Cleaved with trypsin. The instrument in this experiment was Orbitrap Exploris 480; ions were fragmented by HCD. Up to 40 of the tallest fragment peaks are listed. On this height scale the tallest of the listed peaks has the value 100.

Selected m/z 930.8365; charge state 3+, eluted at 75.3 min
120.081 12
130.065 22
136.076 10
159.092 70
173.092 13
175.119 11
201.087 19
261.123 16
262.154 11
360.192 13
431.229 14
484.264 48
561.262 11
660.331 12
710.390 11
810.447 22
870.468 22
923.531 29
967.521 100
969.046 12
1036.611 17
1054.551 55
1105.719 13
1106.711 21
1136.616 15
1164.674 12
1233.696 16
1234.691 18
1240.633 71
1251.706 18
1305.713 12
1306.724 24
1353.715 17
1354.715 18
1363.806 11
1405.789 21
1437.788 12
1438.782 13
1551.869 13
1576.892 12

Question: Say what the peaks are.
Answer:
m/z 159.092: W immonium
m/z 173.092: int EA-CO
m/z 175.119: y1
m/z 201.087: int EA
m/z 484.264: y9(2+)
m/z 561.262: y5
m/z 660.331: y6
m/z 710.390: b13-H2O(2+)
m/z 810.447: b8
m/z 870.468: y8
m/z 923.531: b9
m/z 967.521: y9
m/z 1036.611: b10
m/z 1054.551: y10
m/z 1164.674: b11
m/z 1233.696: b12-H2O
m/z 1234.691: b12-H2O+i
m/z 1240.633: y11
m/z 1251.706: b12
m/z 1353.715: y12
m/z 1354.715: y12+i
m/z 1437.788: b13
m/z 1438.782: b13+i

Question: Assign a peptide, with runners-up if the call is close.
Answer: TLRPGDAVILQSWIWSPPIVGEAER
Assignment confidence: 99%

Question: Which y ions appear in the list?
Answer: y1, y5, y6, y8, y9, y10, y11 and y12.

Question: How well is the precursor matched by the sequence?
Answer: Taking 930.8361 as the calculated m/z, the error equals +0.4 ppm.

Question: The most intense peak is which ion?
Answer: m/z 967.521 is due to y9, that is, the last 9 residues (PPIVGEAER), charge 1+.